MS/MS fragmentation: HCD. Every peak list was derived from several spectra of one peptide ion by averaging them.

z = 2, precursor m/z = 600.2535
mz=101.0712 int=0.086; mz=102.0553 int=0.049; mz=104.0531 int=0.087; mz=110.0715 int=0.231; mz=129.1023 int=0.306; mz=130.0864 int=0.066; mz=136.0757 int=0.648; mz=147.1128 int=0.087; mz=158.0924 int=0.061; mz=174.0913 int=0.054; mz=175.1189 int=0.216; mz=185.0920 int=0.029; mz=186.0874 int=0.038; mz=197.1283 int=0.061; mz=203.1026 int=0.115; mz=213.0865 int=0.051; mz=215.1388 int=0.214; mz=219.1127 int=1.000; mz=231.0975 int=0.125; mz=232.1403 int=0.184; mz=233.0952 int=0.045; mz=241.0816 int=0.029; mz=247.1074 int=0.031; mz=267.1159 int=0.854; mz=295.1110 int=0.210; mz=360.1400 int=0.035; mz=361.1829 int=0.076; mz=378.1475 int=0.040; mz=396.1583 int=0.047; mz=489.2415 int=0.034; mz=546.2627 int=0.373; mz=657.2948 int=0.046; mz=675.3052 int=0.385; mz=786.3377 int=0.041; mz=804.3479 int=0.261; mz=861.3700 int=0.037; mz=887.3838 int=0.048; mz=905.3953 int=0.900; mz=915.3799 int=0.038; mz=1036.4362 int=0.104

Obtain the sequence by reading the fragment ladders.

Precursor record: m/z 600.2535 | charge 2+ | neutral mass 1198.492 Da.

y ladder (C-terminus first), start = water + proton (19.018):
y1 175.1189: +156.1011 = R
y2 232.1403: +57.0214 = G
y3 361.1829: +129.0426 = E
y4 489.2415: +128.0586 = Q
y5 546.2627: +57.0212 = G
y6 675.3052: +129.0425 = E
y7 804.3479: +129.0427 = E
y8 905.3953: +101.0474 = T
y9 1036.4362: +131.0409 = M
Remainder from the last y ion to MH+: 163.06 = Y

From the N-terminus, the b series, with one proton (1.007) as its origin:
b2 295.1110: +294.1037 = a gap that could be F + M(+15.99), or M + Y
b3 396.1583: +101.0473 = T

The assignment is YMTEEGQEGR, and calculation gives its mass as 1198.492 Da.

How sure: confident
Ions assigned: 175.1189 y1; 232.1403 y2; 361.1829 y3; 489.2415 y4; 546.2627 y5; 675.3052 y6; 804.3479 y7; 905.3953 y8; 1036.4362 y9; 295.1110 b2; 396.1583 b3; 158.0924 y1-NH3; 657.2948 y6-H2O; 786.3377 y7-H2O; 887.3838 y8-H2O; 378.1475 b3-H2O; 267.1159 a2; 186.0874 int GQ; 203.1026 int TE-CO; 213.0865 int TE-H2O; 231.0975 int TE; 233.0952 int MT; 360.1400 int TEE; 101.0712 Imm-Q; 102.0553 Imm-E; 104.0531 Imm-M; 136.0757 Imm-Y